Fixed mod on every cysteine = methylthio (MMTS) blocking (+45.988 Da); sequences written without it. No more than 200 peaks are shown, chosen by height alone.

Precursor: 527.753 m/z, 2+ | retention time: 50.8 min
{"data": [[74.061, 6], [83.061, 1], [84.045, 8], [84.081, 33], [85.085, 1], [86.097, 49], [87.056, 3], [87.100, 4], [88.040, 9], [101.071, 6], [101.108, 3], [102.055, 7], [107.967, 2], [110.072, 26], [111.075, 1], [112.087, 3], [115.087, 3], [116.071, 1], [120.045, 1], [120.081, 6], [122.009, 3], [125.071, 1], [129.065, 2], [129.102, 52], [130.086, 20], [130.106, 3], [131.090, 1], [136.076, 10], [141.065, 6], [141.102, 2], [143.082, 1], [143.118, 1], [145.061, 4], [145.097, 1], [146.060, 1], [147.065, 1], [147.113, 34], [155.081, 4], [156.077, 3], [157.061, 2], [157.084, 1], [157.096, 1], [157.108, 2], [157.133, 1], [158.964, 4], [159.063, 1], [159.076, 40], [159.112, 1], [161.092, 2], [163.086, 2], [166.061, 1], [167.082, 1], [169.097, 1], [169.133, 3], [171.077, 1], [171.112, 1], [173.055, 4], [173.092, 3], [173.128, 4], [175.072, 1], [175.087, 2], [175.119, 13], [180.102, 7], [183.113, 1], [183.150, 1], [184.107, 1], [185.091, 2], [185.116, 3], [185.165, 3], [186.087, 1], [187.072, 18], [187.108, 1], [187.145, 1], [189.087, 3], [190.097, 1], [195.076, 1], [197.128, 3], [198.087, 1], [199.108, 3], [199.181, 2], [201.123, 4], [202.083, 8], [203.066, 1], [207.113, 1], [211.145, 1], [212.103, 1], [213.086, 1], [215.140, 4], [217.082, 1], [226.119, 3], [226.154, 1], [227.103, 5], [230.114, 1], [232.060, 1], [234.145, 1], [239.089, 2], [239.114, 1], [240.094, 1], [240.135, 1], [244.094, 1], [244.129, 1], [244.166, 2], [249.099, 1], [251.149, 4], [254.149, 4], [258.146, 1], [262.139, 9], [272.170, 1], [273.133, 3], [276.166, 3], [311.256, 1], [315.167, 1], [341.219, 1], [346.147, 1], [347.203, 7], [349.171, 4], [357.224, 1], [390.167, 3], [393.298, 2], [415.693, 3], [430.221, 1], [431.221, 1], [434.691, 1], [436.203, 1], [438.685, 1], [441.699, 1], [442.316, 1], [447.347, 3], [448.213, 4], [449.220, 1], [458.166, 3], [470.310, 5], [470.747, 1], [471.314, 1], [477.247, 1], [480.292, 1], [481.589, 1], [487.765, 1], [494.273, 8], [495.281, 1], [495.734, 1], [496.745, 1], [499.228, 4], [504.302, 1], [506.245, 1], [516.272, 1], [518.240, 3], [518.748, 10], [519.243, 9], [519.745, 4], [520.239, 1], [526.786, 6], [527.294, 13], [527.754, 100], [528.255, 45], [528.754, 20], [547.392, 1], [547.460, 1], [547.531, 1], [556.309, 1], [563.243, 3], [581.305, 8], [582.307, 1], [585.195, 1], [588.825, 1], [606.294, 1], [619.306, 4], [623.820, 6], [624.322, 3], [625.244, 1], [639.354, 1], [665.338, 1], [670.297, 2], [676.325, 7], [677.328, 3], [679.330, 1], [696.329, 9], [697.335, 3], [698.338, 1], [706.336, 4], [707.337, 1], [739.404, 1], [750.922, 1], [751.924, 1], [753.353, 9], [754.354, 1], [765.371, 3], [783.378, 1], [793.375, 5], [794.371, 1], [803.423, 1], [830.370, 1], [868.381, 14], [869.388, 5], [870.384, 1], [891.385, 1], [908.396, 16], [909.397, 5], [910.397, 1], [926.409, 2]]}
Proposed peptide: RISICSSDK
ID confidence: confident
Other contenders: n/a
PTMs: only the fixed ones
Formula: C41H75N13O15S2
Calculated monoisotopic mass: 1053.4947 Da
Explained intensity: 48%
Backbone bonds with an ion: 6 of 8
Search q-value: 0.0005
From protein: Histone deacetylase 1 (HDAC1, Q13547)
Location: 404-412
Protein's organism: Homo sapiens
Residues whose order the peaks leave open: R1-S3
Peaks accounted for:
527.754	prec^2+
129.102	y1-18
86.097	imm(L/I)
528.255	prec^2+ 13C
147.113	y1
84.081	imm(K-17)
130.086	y1-17
528.754	prec^2+ 13C2
908.396	b8
518.748	prec-18^2+
262.139	y2
519.243	prec-17^2+
88.040	imm(D)
909.397	b8 13C
793.375	b7
470.310	b4
706.336	b6
619.306	b5
87.100	imm(L/I) 13C
349.171	y3
519.745	prec-17^2+ 13C
101.108	imm(K)
765.371	a7
130.106	y1-18 13C
112.087	imm(R-17)
436.203	y4
357.224	b3
585.195	y5
244.129	y2-18
707.337	b6 13C
910.397	b8 13C2
471.314	b4 13C
442.316	a4
131.090	y1-17 13C
85.085	imm(K-17) 13C

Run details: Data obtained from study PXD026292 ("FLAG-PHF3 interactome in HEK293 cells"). Biological source: Homo sapiens. The study identifies PHF3 as a reader of the phosphorylated RNA polymerase II C-terminal domain and a regulator of transcription and mRNA stability. This dataset maps the PHF3 interactome: FLAG-tagged PHF3 was transiently expressed in HEK293T cells and immunoprecipitated with anti-FLAG beads, with empty-vector immunoprecipitations as controls, across several independent experiments. Conditions of this sample: strain: HEK293T; material: cells (anti-FLAG immunoprecipitate); time: 48 h after transfection. Protease for the digest: trypsin. The spectra come from Q Exactive, and fragmentation was by HCD.